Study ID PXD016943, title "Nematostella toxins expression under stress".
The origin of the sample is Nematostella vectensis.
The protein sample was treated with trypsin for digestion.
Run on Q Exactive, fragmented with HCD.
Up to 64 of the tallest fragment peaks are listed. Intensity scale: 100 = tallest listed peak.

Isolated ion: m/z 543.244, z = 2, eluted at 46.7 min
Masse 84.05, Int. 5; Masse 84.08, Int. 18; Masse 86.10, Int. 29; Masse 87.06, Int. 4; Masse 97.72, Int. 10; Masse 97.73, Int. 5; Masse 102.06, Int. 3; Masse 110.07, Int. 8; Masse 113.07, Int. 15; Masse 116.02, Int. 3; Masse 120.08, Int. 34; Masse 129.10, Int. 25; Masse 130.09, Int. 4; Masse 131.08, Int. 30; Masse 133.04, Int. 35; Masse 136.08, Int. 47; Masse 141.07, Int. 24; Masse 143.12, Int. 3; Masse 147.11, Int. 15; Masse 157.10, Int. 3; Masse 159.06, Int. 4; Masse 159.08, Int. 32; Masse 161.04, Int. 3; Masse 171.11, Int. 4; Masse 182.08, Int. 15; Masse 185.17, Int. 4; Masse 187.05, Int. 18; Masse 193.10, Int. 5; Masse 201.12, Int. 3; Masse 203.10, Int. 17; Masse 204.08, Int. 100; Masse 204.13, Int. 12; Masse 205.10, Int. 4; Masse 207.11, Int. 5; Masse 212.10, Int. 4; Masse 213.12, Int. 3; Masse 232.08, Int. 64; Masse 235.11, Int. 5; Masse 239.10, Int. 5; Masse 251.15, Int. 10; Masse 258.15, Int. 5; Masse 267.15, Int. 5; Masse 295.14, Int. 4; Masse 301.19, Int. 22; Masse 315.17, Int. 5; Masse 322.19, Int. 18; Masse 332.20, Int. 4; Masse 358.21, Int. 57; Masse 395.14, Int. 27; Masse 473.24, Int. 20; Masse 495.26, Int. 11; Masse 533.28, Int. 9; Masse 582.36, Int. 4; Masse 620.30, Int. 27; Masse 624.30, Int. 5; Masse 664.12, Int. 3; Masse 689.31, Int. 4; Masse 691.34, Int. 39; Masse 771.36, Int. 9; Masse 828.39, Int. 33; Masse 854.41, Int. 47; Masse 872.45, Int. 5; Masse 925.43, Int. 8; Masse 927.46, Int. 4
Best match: C(cam)AYAFDGPGK
Est. probability: 99%
Modified residues: carbamidomethylation on C1
Molecular formula: C48H68N12O15S
Monoisotopic mass: 1084.4648 Da
Share of listed intensity explained: 60%
Bonds covered: 8 of 9
Species: Nematostella vectensis
Fragment assignments:
147.11,y(1)
204.13,y(2)
301.19,y(3)
358.21,y(4)
473.24,y(5)
620.30,y(6)
691.34,y(7)
854.41,y(8)
232.08,b(2)
395.14,b(3)
129.10,y(1)-H2O
130.09,y(1)-NH3
133.04,a(1)
204.08,a(2)
207.11,AY-CO internal
212.10,GPG internal
235.11,AY internal
84.08,immonium K-NH3
120.08,immonium F
136.08,immonium Y